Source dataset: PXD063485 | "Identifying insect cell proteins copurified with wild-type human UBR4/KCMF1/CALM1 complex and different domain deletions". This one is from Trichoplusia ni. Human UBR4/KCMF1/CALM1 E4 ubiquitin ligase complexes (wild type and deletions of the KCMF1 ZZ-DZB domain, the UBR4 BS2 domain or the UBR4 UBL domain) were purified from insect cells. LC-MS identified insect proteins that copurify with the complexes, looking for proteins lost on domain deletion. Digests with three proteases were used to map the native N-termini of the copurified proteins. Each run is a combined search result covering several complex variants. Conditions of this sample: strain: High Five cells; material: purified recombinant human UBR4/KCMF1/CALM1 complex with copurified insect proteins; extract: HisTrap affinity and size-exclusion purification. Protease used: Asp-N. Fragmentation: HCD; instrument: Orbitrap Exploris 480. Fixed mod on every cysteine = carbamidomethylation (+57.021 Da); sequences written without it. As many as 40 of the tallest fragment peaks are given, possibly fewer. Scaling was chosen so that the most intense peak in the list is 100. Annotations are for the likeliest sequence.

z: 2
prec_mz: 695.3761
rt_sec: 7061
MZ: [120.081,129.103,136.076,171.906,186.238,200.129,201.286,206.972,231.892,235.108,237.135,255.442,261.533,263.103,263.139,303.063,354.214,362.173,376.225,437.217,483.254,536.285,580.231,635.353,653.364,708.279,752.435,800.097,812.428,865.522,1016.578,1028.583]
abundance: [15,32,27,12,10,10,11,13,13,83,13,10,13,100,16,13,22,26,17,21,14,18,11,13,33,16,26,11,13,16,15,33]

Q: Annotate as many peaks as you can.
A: 354.214 y3 | 483.254 y4 | 653.364 y6 | 752.435 y7 | 865.522 y8 | 1028.583 y9 | 263.103 b2 | 362.173 b3 | 635.353 y6-H2O | 235.108 a2 | 237.135 int HV | 263.139 int VY | 376.225 int VYL | 437.217 int GLEH | 120.081 imm F | 136.076 imm Y

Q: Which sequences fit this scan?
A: DFVYLVGLEHVV
Reliability: 99%

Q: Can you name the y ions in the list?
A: y3, y4, y6, y7, y8 and y9.

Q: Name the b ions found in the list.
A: b2 and b3.

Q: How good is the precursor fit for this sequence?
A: The error is +2.6 ppm, given a calculated m/z of 695.3743.